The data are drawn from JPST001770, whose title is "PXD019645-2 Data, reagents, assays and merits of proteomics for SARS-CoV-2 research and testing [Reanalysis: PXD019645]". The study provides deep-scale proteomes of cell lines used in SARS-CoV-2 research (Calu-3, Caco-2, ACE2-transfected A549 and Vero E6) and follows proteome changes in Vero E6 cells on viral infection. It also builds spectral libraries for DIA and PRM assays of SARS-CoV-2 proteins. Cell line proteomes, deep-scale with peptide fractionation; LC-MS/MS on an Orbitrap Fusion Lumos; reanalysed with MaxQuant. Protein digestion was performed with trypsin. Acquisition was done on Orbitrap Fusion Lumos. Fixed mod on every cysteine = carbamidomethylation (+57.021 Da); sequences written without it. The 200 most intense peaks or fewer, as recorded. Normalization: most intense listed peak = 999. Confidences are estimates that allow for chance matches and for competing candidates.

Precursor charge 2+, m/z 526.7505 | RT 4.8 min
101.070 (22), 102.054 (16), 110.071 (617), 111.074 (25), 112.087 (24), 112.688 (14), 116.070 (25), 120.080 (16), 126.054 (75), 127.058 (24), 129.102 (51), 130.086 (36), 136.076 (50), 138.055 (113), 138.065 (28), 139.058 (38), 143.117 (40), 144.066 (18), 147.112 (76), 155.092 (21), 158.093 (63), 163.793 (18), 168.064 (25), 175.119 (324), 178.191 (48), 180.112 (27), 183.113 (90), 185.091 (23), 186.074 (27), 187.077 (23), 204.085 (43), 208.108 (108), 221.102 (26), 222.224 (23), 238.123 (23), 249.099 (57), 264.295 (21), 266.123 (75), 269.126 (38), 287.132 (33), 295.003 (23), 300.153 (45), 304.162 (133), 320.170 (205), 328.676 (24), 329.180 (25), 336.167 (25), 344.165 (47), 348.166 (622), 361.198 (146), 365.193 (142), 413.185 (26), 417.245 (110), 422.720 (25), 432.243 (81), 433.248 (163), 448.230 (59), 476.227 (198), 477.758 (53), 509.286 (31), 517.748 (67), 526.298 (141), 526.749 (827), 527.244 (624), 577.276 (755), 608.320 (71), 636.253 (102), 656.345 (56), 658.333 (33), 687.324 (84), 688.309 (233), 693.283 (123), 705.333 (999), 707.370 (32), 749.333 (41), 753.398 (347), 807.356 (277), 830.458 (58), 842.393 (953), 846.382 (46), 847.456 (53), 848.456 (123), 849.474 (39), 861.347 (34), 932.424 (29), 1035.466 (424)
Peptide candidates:
1) [-17.0265]-QVHQCIER, probability 99%
Molecular formula: C43H69N15O14S; Calculated monoisotopic mass: 1051.4869 Da; Intensity explained: 62%; Bonds covered: 6 of 7; Neutral mass: 1051.486 Da; Order not shown by the fragments: Q1-V2
Matched peaks: 175.119 y1 +R, 304.162 y2 +E, 417.245 y3 +I, 577.276 y4 +C, 705.333 y5 +Q, 842.393 y6 +H, 348.166 b3 +[-17.0265]-QVH, 476.227 b4 +Q, 636.253 b5 +C, 749.333 b6 +I, 158.093 y1-NH3, 287.132 y2-NH3, 687.324 y5-H2O, 688.309 y5-NH3, 344.165 y5-H2O 2+, 413.185 y6-NH3 2+, 861.347 b7-NH3, 183.113 a2, 320.170 a3, 448.230 a4, 517.748 precursor-H2O 2+, 526.749 precursor 2+, 266.123 internal HQ, 365.193 internal VHQ, 101.070 imm(Q), 102.054 imm(E), 110.071 imm(H), 112.087 imm(R-NH3), 111.074 imm(H) isotope